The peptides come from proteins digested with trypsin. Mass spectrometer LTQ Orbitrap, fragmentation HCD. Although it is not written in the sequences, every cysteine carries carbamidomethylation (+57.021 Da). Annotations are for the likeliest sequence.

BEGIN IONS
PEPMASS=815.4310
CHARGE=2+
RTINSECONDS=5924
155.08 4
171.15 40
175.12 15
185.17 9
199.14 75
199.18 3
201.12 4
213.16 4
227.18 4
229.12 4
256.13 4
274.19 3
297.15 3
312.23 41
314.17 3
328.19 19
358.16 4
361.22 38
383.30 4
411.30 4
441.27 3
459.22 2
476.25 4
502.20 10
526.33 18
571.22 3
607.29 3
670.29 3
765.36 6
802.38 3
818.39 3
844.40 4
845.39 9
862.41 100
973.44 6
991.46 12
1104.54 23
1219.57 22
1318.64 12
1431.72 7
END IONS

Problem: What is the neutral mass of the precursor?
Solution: Multiplying (m/z − 1.00728) by 2 gives a neutral mass of 1628.847 Da.

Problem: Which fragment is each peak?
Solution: y_8 (862.41) | b_2 (199.14) | b_3 (312.23) | a_2 (171.15) | y_3 (361.22) | y_10 (1104.54) | y_11 (1219.57) | internal LVD (328.19) | b_5 (526.33) | y_1 (175.12) | y_12 (1318.64) | y_9 (991.46) | internal PGTMD (502.20) | y_8-17 (845.39) | internal VL-28 (185.17) | y_13 (1431.72) | y_7 (765.36) | y_9-18 (973.44) | internal VL (213.16) | y_8-18 (844.40) | internal PGT (256.13) | b_4 (411.30) | internal DL-28 (201.12) | internal PG (155.08) | a_4 (383.30) | internal DLE (358.16) | y_4 (476.25) | internal DL (229.12) | y_2 (274.19) | internal LVDL (441.27) | y_5 (607.29) | y_4-17 (459.22)

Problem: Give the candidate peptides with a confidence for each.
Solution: [Dimethyl]-AVLVDLEPGTMDSVR (0.90)

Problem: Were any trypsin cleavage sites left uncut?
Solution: No missed cleavages.